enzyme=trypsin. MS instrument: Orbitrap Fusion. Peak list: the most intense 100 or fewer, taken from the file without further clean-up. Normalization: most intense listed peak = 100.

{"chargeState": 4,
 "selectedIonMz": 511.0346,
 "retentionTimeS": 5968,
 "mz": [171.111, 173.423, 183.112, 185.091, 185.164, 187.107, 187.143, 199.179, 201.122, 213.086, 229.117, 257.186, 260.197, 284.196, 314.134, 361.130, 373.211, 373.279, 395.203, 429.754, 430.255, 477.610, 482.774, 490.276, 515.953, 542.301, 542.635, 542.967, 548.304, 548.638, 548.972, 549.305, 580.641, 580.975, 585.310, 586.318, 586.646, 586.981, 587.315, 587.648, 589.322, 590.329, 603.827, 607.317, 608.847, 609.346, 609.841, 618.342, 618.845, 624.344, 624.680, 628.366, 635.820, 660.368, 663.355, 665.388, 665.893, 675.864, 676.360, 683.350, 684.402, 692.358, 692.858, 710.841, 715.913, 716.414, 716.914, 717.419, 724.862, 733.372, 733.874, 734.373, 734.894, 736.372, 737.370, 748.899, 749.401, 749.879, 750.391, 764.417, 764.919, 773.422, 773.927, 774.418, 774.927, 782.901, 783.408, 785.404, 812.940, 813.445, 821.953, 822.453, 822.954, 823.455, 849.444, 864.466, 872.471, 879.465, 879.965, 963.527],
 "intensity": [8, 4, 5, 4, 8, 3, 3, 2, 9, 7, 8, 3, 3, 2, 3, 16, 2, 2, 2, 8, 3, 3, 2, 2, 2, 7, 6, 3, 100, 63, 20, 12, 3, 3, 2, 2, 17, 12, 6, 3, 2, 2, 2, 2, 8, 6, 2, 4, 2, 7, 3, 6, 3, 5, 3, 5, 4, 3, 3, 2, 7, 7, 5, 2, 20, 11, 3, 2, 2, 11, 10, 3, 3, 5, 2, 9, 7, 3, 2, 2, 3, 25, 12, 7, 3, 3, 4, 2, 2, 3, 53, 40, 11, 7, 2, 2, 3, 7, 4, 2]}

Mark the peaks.
260.197 y2, 373.279 y3, 187.143 y3^2, 429.754 y7^2, 608.847 y10^2, 665.388 y11^2, 715.913 y12^2, 477.610 y12^3, 773.422 y13^2, 515.953 y13^3, 821.953 y14^2, 548.304 y14^3, 879.465 y15^2, 586.646 y15^3, 624.344 y16^3, 171.111 b2, 284.196 b3, 764.417 y13-18^2, 764.919 y13-17^2, 812.940 y14-18^2, 813.445 y14-17^2, 185.091 int DP-28, 201.122 int LD-28, 213.086 int DP, 229.117 int LD, 314.134 int PDT, 430.255 y7^2 iso1, 548.638 y14^3 iso1, 548.972 y14^3 iso2, 549.305 y14^3 iso3, 586.981 y15^3 iso1, 587.315 y15^3 iso2, 587.648 y15^3 iso3, 609.346 y10^2 iso1, 624.680 y16^3 iso1, 665.893 y11^2 iso1, 716.414 y12^2 iso1, 716.914 y12^2 iso2, 717.419 y12^2 iso3, 773.927 y13^2 iso1, 822.453 y14^2 iso1, 822.954 y14^2 iso2, 823.455 y14^2 iso3, 879.965 y15^2 iso1

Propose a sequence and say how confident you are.
GILDPDTLTKEERAELIK
Estimated probability: 99%